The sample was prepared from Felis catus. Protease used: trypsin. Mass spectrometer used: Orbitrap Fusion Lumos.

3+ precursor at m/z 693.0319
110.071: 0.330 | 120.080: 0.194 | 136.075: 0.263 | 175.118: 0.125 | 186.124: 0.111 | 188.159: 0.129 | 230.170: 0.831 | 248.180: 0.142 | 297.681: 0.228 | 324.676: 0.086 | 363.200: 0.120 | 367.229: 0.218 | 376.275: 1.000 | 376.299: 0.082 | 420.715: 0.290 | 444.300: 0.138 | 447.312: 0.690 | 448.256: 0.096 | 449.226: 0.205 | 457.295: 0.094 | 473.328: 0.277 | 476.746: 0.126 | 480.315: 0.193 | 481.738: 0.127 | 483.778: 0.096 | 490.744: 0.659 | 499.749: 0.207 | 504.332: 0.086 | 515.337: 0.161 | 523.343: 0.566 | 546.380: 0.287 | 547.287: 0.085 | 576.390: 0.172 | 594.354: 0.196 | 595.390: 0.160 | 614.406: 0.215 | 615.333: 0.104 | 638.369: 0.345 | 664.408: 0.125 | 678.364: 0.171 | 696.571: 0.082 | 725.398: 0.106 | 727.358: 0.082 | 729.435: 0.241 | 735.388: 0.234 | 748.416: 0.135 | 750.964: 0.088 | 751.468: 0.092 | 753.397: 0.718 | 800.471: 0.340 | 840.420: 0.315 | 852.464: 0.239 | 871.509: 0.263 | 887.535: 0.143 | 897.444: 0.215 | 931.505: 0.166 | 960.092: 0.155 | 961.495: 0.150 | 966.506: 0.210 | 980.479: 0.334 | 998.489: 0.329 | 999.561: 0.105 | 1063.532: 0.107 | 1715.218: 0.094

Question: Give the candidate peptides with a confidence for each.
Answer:
1. [TMT6plex]-HINMDGTINVDDFK[TMT6plex] (confident, 99%)

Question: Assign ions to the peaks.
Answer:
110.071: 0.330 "imm. H" | 120.080: 0.194 "imm. F" | 136.075: 0.263 "?" | 175.118: 0.125 "?" | 186.124: 0.111 "?" | 188.159: 0.129 "?" | 230.170: 0.831 "cleaved tag" | 248.180: 0.142 "?" | 297.681: 0.228 "b(3) 2+" | 324.676: 0.086 "?" | 363.200: 0.120 "b(4) 2+" | 367.229: 0.218 "b(1)" | 376.275: 1.000 "y(1)" | 376.299: 0.082 "?" | 420.715: 0.290 "b(5) 2+" | 444.300: 0.138 "?" | 447.312: 0.690 "?" | 448.256: 0.096 "?" | 449.226: 0.205 "b(6) 2+" | 457.295: 0.094 "?" | 473.328: 0.277 "?" | 476.746: 0.126 "?" | 480.315: 0.193 "b(2)" | 481.738: 0.127 "?" | 483.778: 0.096 "?" | 490.744: 0.659 "b(7)-H2O 2+" | 499.749: 0.207 "b(7) 2+" | 504.332: 0.086 "?" | 515.337: 0.161 "?" | 523.343: 0.566 "y(2)" | 546.380: 0.287 "?" | 547.287: 0.085 "b(8)-H2O 2+" | 576.390: 0.172 "?" | 594.354: 0.196 "b(3)" | 595.390: 0.160 "?" | 614.406: 0.215 "?" | 615.333: 0.104 "?" | 638.369: 0.345 "y(3)" | 664.408: 0.125 "?" | 678.364: 0.171 "?" | 696.571: 0.082 "?" | 725.398: 0.106 "b(4)" | 727.358: 0.082 "?" | 729.435: 0.241 "?" | 735.388: 0.234 "y(4)-H2O" | 748.416: 0.135 "?" | 750.964: 0.088 "?" | 751.468: 0.092 "?" | 753.397: 0.718 "y(4)" | 800.471: 0.340 "?" | 840.420: 0.315 "b(5)" | 852.464: 0.239 "y(5)" | 871.509: 0.263 "?" | 887.535: 0.143 "?" | 897.444: 0.215 "b(6)" | 931.505: 0.166 "?" | 960.092: 0.155 "?" | 961.495: 0.150 "?" | 966.506: 0.210 "y(6)" | 980.479: 0.334 "b(7)-H2O" | 998.489: 0.329 "b(7)" | 999.561: 0.105 "?" | 1063.532: 0.107 "?" | 1715.218: 0.094 "?"

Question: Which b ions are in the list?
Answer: b1, b2, b3, b4, b5, b6 and b7.

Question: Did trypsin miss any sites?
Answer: The peptide contains none.

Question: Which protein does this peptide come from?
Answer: U5 small nuclear ribonucleoprotein 200 kDa helicase (SNRNP200, A0ABI7YFE0), residues 524 to 537.